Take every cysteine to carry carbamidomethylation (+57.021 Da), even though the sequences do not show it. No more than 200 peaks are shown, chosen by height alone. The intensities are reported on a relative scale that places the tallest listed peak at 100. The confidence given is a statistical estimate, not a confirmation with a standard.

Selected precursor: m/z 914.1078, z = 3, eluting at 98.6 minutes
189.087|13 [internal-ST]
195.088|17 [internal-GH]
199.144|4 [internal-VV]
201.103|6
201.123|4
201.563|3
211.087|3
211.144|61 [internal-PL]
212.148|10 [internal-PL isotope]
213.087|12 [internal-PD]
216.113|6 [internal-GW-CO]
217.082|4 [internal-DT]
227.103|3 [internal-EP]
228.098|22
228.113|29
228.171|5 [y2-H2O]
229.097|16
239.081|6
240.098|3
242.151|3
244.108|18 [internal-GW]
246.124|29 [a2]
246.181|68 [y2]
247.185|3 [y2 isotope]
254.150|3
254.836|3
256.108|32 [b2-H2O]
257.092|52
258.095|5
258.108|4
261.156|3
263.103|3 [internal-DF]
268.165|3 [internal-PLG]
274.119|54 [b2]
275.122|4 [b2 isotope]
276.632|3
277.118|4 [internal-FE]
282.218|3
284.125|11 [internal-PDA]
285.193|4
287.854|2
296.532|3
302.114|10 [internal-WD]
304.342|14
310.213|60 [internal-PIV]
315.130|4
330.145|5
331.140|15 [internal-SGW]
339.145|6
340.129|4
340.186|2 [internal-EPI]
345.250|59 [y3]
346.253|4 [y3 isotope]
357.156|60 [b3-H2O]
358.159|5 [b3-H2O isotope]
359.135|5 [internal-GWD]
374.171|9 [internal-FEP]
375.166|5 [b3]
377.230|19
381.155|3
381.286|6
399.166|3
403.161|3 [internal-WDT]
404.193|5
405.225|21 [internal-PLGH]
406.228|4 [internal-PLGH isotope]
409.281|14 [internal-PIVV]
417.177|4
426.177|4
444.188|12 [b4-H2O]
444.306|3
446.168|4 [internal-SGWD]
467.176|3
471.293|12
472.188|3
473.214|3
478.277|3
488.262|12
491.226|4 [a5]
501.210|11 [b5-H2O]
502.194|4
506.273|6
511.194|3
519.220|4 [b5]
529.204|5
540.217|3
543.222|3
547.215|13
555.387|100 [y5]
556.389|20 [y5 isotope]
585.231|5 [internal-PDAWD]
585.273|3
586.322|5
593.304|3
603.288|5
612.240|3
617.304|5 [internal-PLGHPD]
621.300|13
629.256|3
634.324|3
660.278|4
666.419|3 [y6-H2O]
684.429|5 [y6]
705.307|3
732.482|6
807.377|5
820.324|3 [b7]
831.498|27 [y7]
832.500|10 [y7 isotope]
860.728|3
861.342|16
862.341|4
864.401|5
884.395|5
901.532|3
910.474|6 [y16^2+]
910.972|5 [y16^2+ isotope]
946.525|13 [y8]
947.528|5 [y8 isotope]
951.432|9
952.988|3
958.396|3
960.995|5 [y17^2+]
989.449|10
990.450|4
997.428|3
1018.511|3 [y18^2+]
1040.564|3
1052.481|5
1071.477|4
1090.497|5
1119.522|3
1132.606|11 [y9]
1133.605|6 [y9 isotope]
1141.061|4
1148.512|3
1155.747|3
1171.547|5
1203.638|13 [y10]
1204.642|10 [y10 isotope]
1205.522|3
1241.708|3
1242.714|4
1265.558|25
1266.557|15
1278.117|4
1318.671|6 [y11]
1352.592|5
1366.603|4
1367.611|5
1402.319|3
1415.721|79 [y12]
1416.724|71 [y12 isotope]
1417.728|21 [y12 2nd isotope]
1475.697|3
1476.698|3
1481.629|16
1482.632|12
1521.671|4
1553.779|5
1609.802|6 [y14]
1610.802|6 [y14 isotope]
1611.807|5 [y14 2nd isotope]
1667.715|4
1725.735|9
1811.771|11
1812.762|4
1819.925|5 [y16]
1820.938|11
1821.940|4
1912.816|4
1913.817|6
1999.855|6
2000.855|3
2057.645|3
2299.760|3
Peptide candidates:
1) WSTSGWDTPLGHPDAWDFEPIVVK (very high)
Modified residues: none | Formula: C129H178N30O37 | Calculated mass: 2739.2969 Da | Precursor mass error: +1.7 ppm | Share of listed intensity explained: 63% | Cleavages seen: 17 of 23 | Neutral mass: 2739.302 Da | Order taken from the database: W1-S2, S4-G5, P9-L10, G11-H12, P20-I21, V23-K24

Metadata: The digestion used trypsin. Instrument of acquisition: Q Exactive.